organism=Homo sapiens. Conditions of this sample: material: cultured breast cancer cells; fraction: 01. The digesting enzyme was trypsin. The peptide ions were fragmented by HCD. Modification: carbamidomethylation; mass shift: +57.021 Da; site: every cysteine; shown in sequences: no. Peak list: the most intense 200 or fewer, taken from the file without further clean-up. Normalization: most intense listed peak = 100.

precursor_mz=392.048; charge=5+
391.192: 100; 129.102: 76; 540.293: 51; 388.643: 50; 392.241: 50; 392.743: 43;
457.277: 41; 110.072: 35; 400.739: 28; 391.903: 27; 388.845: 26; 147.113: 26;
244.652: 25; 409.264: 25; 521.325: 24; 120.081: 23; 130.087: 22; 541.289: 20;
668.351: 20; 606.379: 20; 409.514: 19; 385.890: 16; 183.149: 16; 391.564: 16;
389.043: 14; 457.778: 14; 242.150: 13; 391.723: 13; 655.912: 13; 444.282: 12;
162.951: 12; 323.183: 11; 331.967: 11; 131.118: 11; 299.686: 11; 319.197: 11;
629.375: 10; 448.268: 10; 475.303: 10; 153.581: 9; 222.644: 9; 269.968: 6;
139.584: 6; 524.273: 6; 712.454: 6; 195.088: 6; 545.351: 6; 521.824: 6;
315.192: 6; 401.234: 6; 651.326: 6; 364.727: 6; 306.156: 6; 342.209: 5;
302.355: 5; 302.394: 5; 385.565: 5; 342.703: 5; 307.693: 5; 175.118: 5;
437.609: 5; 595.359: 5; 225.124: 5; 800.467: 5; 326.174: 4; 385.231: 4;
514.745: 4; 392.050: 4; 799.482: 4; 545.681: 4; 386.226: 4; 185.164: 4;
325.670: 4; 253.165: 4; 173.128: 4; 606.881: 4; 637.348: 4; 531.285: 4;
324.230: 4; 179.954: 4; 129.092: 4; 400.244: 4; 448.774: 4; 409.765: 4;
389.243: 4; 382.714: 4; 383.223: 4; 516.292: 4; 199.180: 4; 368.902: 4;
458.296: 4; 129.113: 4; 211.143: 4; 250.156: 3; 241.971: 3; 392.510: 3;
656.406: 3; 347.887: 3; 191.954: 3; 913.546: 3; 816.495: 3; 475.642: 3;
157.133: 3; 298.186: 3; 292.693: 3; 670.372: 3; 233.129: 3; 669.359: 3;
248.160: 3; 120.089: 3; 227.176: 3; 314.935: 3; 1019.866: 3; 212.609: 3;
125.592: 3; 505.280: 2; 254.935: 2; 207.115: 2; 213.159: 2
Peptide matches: {"KGHPLLVAVKILRPDATK": "confident, 99%"}
PTMs: none
Elemental formula: C90H158N26O22
Theoretical neutral mass: 1955.2044 Da
Protein: Epithelial discoidin domain-containing receptor 1 (DDR1, Q08345)
Location: 646-663
Species: Homo sapiens
Neutral mass: 1955.204 Da
Residues the ladder does not order: K1-H3, P4-L5, L12-R13, P14-D15
What each peak is:
129.10,y1-H2O
388.64,p-NH3^5
457.28,y8++
110.07,Imm-H
400.74,y7++
388.85,p-NH3^5 13C
147.11,y1
521.33,y9++
130.09,y1-NH3
606.38,y11++
389.04,p-NH3^5 13C2
457.78,y8++ 13C
655.91,y12++
323.18,b3
319.20,y3
629.38,b6-NH3
448.27,y8-H2O++
475.30,y13+++
153.58,b3-NH3++
712.45,y13++
545.35,y15+++
521.82,y9++ 13C
315.19,b6-NH3++
364.73,b7-NH3++
306.16,b3-NH3
437.61,y12+++
800.47,y7
392.05,p^5
799.48,b8-NH3
545.68,y15+++ 13C
606.88,y11++ 13C
531.29,y5
324.23,int. PLL
400.24,b8-NH3++
448.77,y8-H2O++ 13C
389.24,p-NH3^5 13C3
516.29,b5-NH3
458.30,b9++
129.11,Imm-R
347.89,y9+++
913.55,y8
816.50,b8
475.64,y13+++ 13C
248.16,y2